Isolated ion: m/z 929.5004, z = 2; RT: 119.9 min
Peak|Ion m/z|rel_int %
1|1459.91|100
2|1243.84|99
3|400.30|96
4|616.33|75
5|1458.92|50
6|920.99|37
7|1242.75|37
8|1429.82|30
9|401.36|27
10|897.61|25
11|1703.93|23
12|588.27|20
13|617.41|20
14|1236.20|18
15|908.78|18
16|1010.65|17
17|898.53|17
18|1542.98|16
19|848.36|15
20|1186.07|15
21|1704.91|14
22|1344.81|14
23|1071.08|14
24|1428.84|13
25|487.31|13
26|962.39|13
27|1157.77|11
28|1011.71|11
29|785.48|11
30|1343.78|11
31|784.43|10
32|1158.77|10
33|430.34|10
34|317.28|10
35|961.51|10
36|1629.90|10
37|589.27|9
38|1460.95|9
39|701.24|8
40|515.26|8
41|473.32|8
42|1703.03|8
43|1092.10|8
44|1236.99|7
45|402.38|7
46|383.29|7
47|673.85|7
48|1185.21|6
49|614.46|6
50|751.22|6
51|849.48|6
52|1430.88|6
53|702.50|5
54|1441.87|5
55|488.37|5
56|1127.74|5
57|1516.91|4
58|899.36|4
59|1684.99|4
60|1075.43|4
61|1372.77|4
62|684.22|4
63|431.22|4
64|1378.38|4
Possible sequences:
  [+229.1629]-SIGEPAILFGEDGPAR (secure)
Mods: a TMT 6/10/11-plex tag on the N-terminus; Elemental formula: C80[13C]4H133N20[15N]O26; Error: +1.5 ppm; Source protein: Pre-mRNA processing factor 4 (PRP4)-like domain-containing protein (PAPYR_10437, A0ABQ8UBS9); Protein positions: 45-60; Species: Paratrimastix pyriformis; Stretches of unproven order: P5-A6, G10-E11, G13-R16
Fragment assignments:
400.30: y_4
515.26: y_5
701.24: y_7
848.36: y_8
961.51: y_9
1242.75: y_12
1428.84: y_14
317.28: b_1
430.34: b_2
487.31: b_3
616.33: b_4
784.43: b_6
897.61: b_7
1010.65: b_8
1157.77: b_9
1343.78: b_11
1458.92: b_12
383.29: y_4-NH3
684.22: y_7-NH3
1127.74: y_11-H2O
1441.87: b_12-NH3
588.27: a_4
920.99: parent-H2O²⁺
401.36: y_4 iso1
431.22: b_2 iso1
488.37: b_3 iso1
617.41: b_4 iso1
849.48: y_8 iso1
898.53: b_7 iso1
1011.71: b_8 iso1

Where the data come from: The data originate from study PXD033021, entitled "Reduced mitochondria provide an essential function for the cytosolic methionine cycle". Material from Paratrimastix pyriformis was analysed. Recorded for this sample: material: cells; tmt channels: differential centrifugation subcellular fractions (LOPIT). The sample was digested using trypsin. Mass spectrometer Orbitrap Fusion, fragmentation CID. The fragment scans are low resolution (about ±0.5 m/z).